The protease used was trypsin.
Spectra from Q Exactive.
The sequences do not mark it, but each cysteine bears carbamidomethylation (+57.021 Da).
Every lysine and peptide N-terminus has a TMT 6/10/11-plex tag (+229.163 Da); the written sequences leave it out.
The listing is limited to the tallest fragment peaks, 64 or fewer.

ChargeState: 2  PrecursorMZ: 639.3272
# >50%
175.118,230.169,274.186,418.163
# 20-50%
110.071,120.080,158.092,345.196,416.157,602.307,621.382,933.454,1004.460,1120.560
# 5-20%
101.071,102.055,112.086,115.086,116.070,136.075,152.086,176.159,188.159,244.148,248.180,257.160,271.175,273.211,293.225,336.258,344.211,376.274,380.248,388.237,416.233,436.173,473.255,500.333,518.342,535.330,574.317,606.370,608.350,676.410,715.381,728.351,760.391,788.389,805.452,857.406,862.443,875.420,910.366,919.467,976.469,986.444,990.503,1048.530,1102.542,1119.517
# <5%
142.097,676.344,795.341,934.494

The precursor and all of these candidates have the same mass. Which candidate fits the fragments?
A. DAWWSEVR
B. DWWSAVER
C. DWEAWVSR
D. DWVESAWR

(A)
Count of matched b and y ions: 10 for A, 4 for B, 3 for C and 3 for D.

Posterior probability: 0.99
Ions assigned: y1 175.118, y2 274.186, y5 676.344, y7 933.454, b1 345.196, b2 416.233, b3 602.307, b4 788.389, b5 875.420, b6 1004.460, y1-NH3 158.092, y2-NH3 257.160, b5-H2O 857.406, b6-H2O 986.444, a2 388.237, a3 574.317, a4 760.391, a6 976.469, E immonium 102.055, R-NH3 immonium 112.086, tag ion 230.169